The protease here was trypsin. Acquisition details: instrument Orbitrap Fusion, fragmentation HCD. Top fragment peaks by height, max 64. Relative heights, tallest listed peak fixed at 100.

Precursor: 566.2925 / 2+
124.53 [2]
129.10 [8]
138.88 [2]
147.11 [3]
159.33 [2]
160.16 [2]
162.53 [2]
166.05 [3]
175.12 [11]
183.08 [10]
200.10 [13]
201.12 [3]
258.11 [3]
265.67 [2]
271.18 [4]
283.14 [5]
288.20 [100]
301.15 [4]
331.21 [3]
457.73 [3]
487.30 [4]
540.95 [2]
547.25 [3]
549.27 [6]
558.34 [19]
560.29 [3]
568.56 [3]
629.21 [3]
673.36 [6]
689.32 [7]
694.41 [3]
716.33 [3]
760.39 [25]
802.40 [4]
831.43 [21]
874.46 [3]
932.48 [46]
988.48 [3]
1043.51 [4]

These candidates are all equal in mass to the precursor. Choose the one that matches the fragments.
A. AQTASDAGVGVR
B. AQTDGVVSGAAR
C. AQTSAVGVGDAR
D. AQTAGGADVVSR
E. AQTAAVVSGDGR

A. b and y ions that find a matching peak: 10 for A, 5 for B, 6 for C, 6 for D and 6 for E.

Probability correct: 99%
Assignments:
y1+ 175.12
b2-NH3+ 183.08
b2+ 200.10
b3-H2O+ 283.14
b3+ 301.15
y3+ 331.21
y10-H2O++ 457.73
y5+ 487.30
y6+ 558.34
y7+ 673.36
y8+ 760.39
y9+ 831.43
y10+ 932.48
y11-NH3+ 1043.51